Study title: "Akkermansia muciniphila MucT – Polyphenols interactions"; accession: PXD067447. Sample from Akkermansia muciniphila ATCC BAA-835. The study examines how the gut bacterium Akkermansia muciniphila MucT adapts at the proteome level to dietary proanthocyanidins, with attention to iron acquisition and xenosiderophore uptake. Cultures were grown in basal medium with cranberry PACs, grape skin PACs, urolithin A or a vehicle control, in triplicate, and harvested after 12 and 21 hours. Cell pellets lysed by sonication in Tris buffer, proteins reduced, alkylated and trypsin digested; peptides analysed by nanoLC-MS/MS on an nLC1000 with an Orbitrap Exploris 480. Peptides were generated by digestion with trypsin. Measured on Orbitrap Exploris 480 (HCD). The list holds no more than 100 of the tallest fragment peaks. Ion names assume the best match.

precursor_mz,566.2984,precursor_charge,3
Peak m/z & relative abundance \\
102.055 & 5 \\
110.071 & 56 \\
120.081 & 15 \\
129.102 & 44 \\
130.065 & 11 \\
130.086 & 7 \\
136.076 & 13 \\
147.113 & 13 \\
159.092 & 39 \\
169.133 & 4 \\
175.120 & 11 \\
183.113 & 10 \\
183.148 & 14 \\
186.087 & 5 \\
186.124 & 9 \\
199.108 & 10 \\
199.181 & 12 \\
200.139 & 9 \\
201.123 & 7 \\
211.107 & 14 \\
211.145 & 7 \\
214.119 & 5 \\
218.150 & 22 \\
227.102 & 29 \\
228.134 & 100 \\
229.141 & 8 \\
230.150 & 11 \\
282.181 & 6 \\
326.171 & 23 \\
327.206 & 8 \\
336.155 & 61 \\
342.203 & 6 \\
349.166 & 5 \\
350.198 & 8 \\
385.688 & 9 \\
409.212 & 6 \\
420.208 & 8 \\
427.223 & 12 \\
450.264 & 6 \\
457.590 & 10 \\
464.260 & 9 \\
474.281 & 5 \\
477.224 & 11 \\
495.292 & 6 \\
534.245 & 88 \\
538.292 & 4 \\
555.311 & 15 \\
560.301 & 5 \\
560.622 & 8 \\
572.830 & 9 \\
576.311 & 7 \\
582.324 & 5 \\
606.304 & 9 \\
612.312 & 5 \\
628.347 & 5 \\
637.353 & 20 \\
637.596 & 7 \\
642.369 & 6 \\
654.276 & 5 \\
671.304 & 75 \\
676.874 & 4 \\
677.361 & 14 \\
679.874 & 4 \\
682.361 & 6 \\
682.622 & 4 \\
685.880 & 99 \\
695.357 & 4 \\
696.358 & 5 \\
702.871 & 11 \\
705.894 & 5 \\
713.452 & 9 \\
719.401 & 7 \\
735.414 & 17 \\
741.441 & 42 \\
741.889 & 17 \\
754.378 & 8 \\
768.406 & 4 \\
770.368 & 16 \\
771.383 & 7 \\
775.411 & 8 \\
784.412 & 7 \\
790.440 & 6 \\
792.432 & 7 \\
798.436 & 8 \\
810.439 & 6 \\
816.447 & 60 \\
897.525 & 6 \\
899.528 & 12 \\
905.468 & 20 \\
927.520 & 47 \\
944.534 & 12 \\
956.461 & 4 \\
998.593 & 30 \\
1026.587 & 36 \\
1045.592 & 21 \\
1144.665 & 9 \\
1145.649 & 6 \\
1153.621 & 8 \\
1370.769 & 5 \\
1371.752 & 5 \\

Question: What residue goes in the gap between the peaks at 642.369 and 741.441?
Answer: It works out to 99.072, which fits valine (V) (residue mass 99.068).

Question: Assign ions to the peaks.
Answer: 175.12 = y1, 349.17 = y3, 477.22 = y4, 534.25 = y5, 671.30 = y6, 336.16 = y6 2+, 770.37 = y7, 385.69 = y7 2+, 956.46 = y8, 612.31 = y11 2+, 775.41 = y14 2+, 474.28 = b4, 642.37 = b6, 741.44 = b7, 927.52 = b8, 464.26 = b8 2+, 1026.59 = b9, 582.32 = b10 2+, 654.28 = y6-NH3, 1145.65 = b10-H2O, 899.53 = a8, 998.59 = a9, 560.30 = precursor-H2O 3+, 560.62 = precursor-NH3 3+, 110.07 = imm H, 120.08 = imm F, 159.09 = imm W

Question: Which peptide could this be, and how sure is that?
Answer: FGLRPAVWVHGQACR (prob. 99%)
Probably mixed in: INVPEVTKPLSVSDAK, 3+, precursor 566.32. Ions: 147.11 = y1, 218.15 = y2, 228.13 = b2, 420.21 = y4, 816.45 = y8, 944.53 = y9, 1045.59 = y10